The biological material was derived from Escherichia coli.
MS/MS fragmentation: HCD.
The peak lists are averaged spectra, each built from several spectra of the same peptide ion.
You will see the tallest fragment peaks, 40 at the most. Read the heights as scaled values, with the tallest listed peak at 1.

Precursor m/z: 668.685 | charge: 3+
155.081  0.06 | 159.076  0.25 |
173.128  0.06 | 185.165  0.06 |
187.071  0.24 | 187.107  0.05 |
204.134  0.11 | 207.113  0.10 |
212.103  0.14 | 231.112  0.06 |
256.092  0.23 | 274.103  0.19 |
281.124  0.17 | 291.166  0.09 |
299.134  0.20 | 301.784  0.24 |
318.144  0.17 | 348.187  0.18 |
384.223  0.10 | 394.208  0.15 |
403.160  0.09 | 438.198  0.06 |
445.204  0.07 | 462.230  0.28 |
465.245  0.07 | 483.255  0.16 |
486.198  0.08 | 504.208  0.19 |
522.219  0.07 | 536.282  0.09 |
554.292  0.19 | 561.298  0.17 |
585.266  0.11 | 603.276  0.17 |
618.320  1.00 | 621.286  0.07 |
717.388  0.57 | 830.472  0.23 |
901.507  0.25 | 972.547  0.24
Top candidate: DASFTVPGGSIAALVGVNGSGK
Conf.: high, 99%
Next best: -
Monoisotopic mass: 2003.0324 Da; Matched intensity: 76%
Peak identities: y7+ 618.320; y8+ 717.388; y5+ 462.230; a2+ 159.076; y10+ 901.507; b2+ 187.071; y11+ 972.547; y9+ 830.472; b3-H2O+ 256.092; internal PGGS 299.134; b3+ 274.103; b5-H2O+ 504.208; y4+ 348.187; b6-H2O+ 603.276; y6+ 561.298; internal PGGSIA 483.255; internal PGG 212.103; y2+ 204.134; b4-H2O+ 403.160; y3+ 291.166; b5+ 522.219; b6+ 621.286; y5-NH3+ 445.204; internal PG 155.081; y2-NH3+ 187.107